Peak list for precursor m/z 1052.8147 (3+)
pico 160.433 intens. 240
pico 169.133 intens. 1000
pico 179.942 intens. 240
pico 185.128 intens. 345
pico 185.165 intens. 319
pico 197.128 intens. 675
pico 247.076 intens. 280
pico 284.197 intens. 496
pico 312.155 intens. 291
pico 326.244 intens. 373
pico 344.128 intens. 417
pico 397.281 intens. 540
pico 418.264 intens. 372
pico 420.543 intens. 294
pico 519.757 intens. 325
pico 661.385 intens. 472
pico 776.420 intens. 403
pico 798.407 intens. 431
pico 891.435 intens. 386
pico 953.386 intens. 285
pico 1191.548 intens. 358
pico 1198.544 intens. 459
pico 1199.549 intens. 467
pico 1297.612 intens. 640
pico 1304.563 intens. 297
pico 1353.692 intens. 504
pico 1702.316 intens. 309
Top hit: MDPVFGQLSFDDHEQIVFC[+57.0215]N[+0.9840]DKDTGLK
Est. probability: 90%
Theoretical neutral mass: 3155.4216 Da
Mass error: +0.2 ppm
Matched intensity: 41%
Bond coverage: 9 of 26
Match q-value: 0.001
Source protein: Leucine dehydrogenase (Fjoh_2201, A5FHT8)
Organism: Flavobacterium johnsoniae
Neutral mass: 3155.422 Da
Residues whose order the peaks leave open: M1-D2, V4-Q7, L8-I16, F18-C19, K22-D23, T24-K27
Marked peaks:
- 1297.61: y11
- 661.39: y6
- 1199.55: y10 isotope
- 1198.54: y10
- 344.13: b3
- 776.42: y7
- 891.44: y8
- 418.26: y4
- 1191.55: y20++
- 312.16: internal DPV
- 247.08: b2

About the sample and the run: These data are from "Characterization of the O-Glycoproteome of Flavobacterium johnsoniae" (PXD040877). Sample source (organism): Flavobacterium johnsoniae UW101. The sample: strain: UW101; extract: SDS-PAGE gel bands, trypsin digest. The proteins had been digested by trypsin. Spectra from Orbitrap Fusion Lumos.